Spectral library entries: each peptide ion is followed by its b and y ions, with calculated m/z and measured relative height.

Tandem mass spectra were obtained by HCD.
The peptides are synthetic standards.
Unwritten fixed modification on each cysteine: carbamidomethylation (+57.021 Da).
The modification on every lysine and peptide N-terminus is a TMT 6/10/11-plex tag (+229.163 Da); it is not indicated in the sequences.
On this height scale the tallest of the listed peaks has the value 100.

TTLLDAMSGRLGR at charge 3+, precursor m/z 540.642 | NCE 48
175.119 40 y1
232.140 15 y2
251.166 1 y4^2
279.677 5 y5^2
323.193 8 y6^2
331.218 41 b1
345.224 25 y3
388.713 8 y7^2
424.232 63 y8^2
432.266 100 b2
481.745 3 y9^2
501.326 14 y4
538.287 4 y10^2
545.350 79 b3
558.347 2 y5
594.830 2 y11^2
638.350 3 b10^2
645.379 8 y6
658.434 16 b4
773.461 51 b5
776.420 2 y7
844.498 6 b6
847.457 4 y8
962.484 2 y9
1075.568 2 y10

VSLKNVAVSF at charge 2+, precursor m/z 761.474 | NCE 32
166.086 1 y1
253.118 4 y2
329.239 8 b1
416.271 3 b2
500.831 15 b5^2
529.355 2 b3
550.366 40 b6^2
585.884 100 b7^2
635.418 78 b8^2
678.934 31 b9^2
993.593 2 y7
1000.656 2 b5
1099.724 2 b6
1106.677 1 y8
1170.761 2 b7
1193.709 6 y9

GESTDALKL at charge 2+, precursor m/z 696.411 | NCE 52
287.192 30 b1
416.234 39 b2
489.360 18 y2
503.266 17 b3
602.444 3 y3
604.314 8 b4
673.481 4 y4
719.341 100 b5
790.378 14 b6
903.462 2 b7

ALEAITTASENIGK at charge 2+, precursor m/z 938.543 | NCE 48
301.207 87 b1
376.276 12 y1
414.291 43 b2
433.297 25 y2
543.334 100 b3
546.381 7 y3
614.371 61 b4
660.424 4 y4
727.455 15 b5
828.503 5 b6
876.499 3 y6

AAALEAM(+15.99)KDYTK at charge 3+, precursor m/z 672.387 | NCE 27
301.207 17 b1
372.244 12 b2
376.276 17 y1
443.282 11 b3
477.323 6 y2
556.366 10 b4
556.839 8 y5^2
630.357 13 y6^2
630.873 17 b8^2
640.387 68 y3
665.876 44 y7^2
685.408 31 b5
688.386 100 b9^2
730.397 14 y8^2
755.414 10 y4
756.445 8 b6
769.918 8 b10^2
786.939 15 y9^2
820.442 10 b11^2
822.458 16 y10^2
857.976 22 y11^2

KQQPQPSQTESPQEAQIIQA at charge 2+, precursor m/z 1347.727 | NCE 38
218.114 7 y2
331.198 4 y3
587.428 34 b1
715.487 37 b2
805.949 40 b10^2
843.545 100 b3
849.465 62 b11^2
897.991 4 b12^2
940.598 5 b4
962.020 23 b13^2
997.531 2 y9
1026.542 27 b14^2
1062.060 23 b15^2
1068.657 85 b5
1126.090 19 b16^2
1182.632 3 b17^2
1252.741 8 b7
1380.800 9 b8
1481.848 3 b9
1610.890 8 b10
1697.922 7 b11

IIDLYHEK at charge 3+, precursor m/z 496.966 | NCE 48
321.692 10 y3^2
343.254 33 b1
376.276 31 y1
456.338 13 b2
505.318 34 y2
571.365 100 b3
642.377 7 y3
684.449 10 b4
847.513 2 b5

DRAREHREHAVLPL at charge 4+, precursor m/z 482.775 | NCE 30
132.102 1 y1
229.155 40 y2
342.239 1 y3
345.197 4 b1
472.918 2 b9^3
496.597 10 b10^3
529.620 44 b11^3
567.315 100 b12^3
744.393 1 b10^2
793.927 2 b11^2

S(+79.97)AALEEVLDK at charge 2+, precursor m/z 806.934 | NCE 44
376.276 100 y1
397.169 17 b1
468.206 5 b2
491.303 22 y2
539.243 9 b3
604.387 23 y3
652.327 3 b4
703.455 12 y4
781.369 4 b5
832.498 6 y5
961.540 7 y6
1074.624 4 y7
1145.661 3 y8

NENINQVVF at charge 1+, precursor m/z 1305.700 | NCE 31
344.213 11 b1
473.256 23 b2
587.299 59 b3
700.383 38 b4
814.426 47 b5
942.484 100 b6
1041.553 72 b7
1140.621 33 b8

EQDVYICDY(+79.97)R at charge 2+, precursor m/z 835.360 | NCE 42
175.119 26 y1
359.213 26 b1
418.149 100 y2
487.271 12 b2
533.176 5 y3
602.298 81 b3
693.206 5 y4
701.367 29 b4
806.290 4 y5
864.430 23 b5
969.354 5 y6
977.514 5 b6
1068.422 10 y7
1183.449 2 y8
1252.572 5 b8
1495.601 2 b9

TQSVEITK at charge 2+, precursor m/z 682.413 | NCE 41
331.218 47 b1
376.276 65 y1
459.276 35 b2
477.323 64 y2
546.308 50 b3
590.407 34 y3
645.377 36 b4
719.450 42 y4
774.419 100 b5
887.504 47 b6
905.551 10 y6
988.551 16 b7
1033.609 16 y7

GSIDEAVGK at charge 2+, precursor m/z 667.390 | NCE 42
287.192 26 b1
374.224 49 b2
376.276 37 y1
433.297 78 y2
487.308 21 b3
532.366 32 y3
602.335 100 b4
603.403 22 y4
731.377 57 b5
732.445 26 y5
802.414 61 b6
847.472 16 y6
901.483 22 b7
958.504 7 b8
960.556 5 y7
1047.588 4 y8